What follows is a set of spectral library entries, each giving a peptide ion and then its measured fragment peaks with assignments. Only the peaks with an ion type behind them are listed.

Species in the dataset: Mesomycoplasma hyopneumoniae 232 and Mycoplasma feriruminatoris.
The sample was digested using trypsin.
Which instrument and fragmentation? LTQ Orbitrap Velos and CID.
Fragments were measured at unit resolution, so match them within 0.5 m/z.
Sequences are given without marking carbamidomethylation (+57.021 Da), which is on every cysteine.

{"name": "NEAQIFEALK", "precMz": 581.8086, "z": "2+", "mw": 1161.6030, "mz": [216.15, 226.09, 244.08, 260.27, 297.19, 298.11, 315.13, 331.27, 426.25, 442.35, 443.27, 460.33, 461.36, 538.35, 539.25, 540.30, 556.18, 607.37, 608.41, 686.36, 720.47, 721.48, 832.49, 848.51, 849.50, 886.52, 919.56, 920.58, 1016.49, 1017.57], "RelativeIntensity": [98, 176, 337, 49, 35, 71, 269, 60, 57, 28, 118, 176, 24, 31, 96, 29, 134, 624, 137, 28, 578, 214, 47, 688, 193, 23, 999, 528, 117, 57], "assignment": ["a2", "b2-18", "b2", "y2", "b3-18", "b3-17", "b3", "y3", "b4-17", "y4-18", "b4 or y4-17", "y4", "y4 13C", "b5-18", "b5-17", "b5-17 13C", "b5", "y5", "y5 13C", "b6-17", "y6", "y6 13C", "b7", "y7", "y7 13C", "b8-17", "y8", "y8 13C", "b9", "b9 13C"]}
Certainty: very high

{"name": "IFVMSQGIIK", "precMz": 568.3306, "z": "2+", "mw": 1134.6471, "mz": [233.09, 260.11, 261.04, 360.14, 430.24, 438.29, 491.23, 511.81, 541.22, 645.37, 646.35, 758.49, 776.41, 777.41, 875.48, 989.48, 1022.59], "RelativeIntensity": [342, 64, 420, 132, 112, 98, 67, 150, 121, 398, 88, 289, 635, 227, 999, 48, 91], "assignment": ["a2", "y2", "b2", "b3", "y4", "y8^2", "b4", "y9^2", "y5-17", "y6", "y6 13C", "y7-18", "y7", "y7 13C", "y8", "b9", "y9"]}
Certainty: very high

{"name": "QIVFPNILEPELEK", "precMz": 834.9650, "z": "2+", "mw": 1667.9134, "mz": [242.10, 323.12, 341.18, 389.28, 460.39, 470.24, 488.19, 567.34, 591.49, 597.28, 615.36, 616.34, 665.07, 714.56, 726.41, 744.42, 745.40, 795.47, 796.54, 857.46, 858.50, 907.55, 908.58, 925.72, 970.58, 971.64, 1036.57, 1037.65, 1054.62, 1055.64, 1084.59, 1164.68, 1181.67, 1182.68, 1262.69, 1328.84, 1329.82, 1427.93, 1428.84, 1504.87], "RelativeIntensity": [26, 90, 51, 27, 26, 78, 47, 41, 340, 38, 440, 74, 250, 63, 55, 146, 53, 178, 25, 267, 62, 46, 50, 31, 69, 30, 166, 93, 67, 29, 71, 42, 999, 454, 27, 289, 159, 241, 110, 37], "assignment": ["b2", "b3-18", "b3", "y3", "a4", "b4-18", "b4", "b5-18", "y10^2", "y5-18", "y5", "y5 13C", "y11^2", "y12^2", "y6-18", "y6", "y6 13C", "b7-17", "b7-17 13C", "y7", "y7 13C", "b8-18", "b8-17", "b8", "y8", "y8 13C", "b9-18", "b9-18 13C", "b9", "b9 13C", "y9", "y10-17", "y10", "y10 13C", "b11-18", "y11", "y11 13C", "y12", "y12 13C", "b13-18"]}
Certainty: very high

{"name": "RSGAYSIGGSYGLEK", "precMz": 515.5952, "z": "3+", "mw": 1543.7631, "mz": [354.22, 359.21, 368.22, 377.26, 387.75, 396.67, 405.66, 425.23, 446.24, 462.33, 468.76, 535.20, 536.23, 604.32, 605.33, 609.35, 622.29, 623.24, 696.44, 697.50, 699.80, 735.37, 736.40, 753.37, 754.38, 792.37, 810.39, 811.42], "RelativeIntensity": [107, 468, 242, 110, 168, 736, 201, 72, 162, 248, 68, 151, 46, 541, 84, 172, 645, 116, 123, 34, 79, 384, 76, 546, 96, 352, 999, 225], "assignment": ["b4-18", "b7-18^2", "b7^2 or y7-18^2", "y7^2", "b8-18^2", "b8^2", "y8^2", "b9^2", "y4", "y9^2", "b10^2", "b5", "b5 13C", "b6-18", "b6-18 13C", "y5", "b6", "b6 13C", "y6", "y6 13C", "b14^2", "b7", "b7 13C", "y7", "y7 13C", "b8", "y8", "y8 13C"]}
Certainty: very high